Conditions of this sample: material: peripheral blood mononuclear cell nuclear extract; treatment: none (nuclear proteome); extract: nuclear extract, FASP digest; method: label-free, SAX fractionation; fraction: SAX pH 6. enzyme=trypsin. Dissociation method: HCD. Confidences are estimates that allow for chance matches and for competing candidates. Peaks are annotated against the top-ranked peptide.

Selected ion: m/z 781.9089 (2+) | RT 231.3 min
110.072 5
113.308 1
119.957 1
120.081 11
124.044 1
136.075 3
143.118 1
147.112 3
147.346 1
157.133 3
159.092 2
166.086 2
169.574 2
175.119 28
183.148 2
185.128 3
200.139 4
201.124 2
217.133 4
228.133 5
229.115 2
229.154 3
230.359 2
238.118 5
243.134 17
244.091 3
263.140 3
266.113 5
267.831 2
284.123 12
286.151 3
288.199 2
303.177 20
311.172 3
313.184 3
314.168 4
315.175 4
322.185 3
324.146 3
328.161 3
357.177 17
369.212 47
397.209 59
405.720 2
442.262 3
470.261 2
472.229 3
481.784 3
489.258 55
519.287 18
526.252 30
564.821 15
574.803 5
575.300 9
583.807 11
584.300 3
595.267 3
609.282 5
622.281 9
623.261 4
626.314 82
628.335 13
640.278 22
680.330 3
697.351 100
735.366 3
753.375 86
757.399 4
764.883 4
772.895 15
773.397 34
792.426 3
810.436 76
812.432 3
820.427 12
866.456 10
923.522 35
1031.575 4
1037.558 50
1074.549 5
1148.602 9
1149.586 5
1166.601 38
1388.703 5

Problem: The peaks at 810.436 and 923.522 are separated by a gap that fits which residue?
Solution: The gap equals 113.086 and corresponds to leucine or isoleucine (L/I), which has a residue mass of 113.084.

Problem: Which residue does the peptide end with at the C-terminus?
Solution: That is arginine (R).

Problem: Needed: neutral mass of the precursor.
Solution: Neutral mass = 2 × (m/z − 1.00728) = 1561.803 Da.

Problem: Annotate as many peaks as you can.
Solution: y1 +R = 175.119, y2 +Q = 303.177, y3 +W = 489.258, y4 +H = 626.314, y5 +A = 697.351, y6 +L = 810.436, y6^2 = 405.720, y7 +L = 923.522, y8 +N = 1037.558, y8^2 = 519.287, y9 +E = 1166.601, y9^2 = 583.807, b3 +[Gln->pyro-Glu]-QTA = 284.123, b4 +L = 397.209, b5 +E = 526.252, b7 +NL = 753.375, b8 +L = 866.456, b10 +AH = 1074.549, b12 +WQ = 1388.703, y2-17 = 286.151, y3-17 = 472.229, y4-17 = 609.282, y5-17 = 680.330, y9-18 = 1148.602, y9-17 = 1149.586, y9-18^2 = 574.803, y9-17^2 = 575.300, b3-18 = 266.113, b6-18 = 622.281, b6-17 = 623.261, b7-18 = 735.366, a4 = 369.212, precursor-18^2 = 772.895, precursor-17^2 = 773.397, AL-28 internal = 157.133, AL internal = 185.128, NL-28 internal = 200.139, NL internal = 228.133, LE internal = 243.134, EN internal = 244.091, ALE internal = 314.168, LAH internal = 322.185, HW internal = 324.146, LEN internal = 357.177, LENL internal = 470.261, imm(H) = 110.072, imm(W) = 159.092

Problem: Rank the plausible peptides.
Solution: [Gln->pyro-Glu]-QTALENLLAHWQR
Reliability: 99%

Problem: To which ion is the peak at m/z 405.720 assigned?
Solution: m/z 405.720 is labelled y6^2, which refers to the last 6 residues (LAHWQR), charge 2+.

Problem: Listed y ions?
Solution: y1, y2, y3, y4, y5, y6, y7, y8 and y9.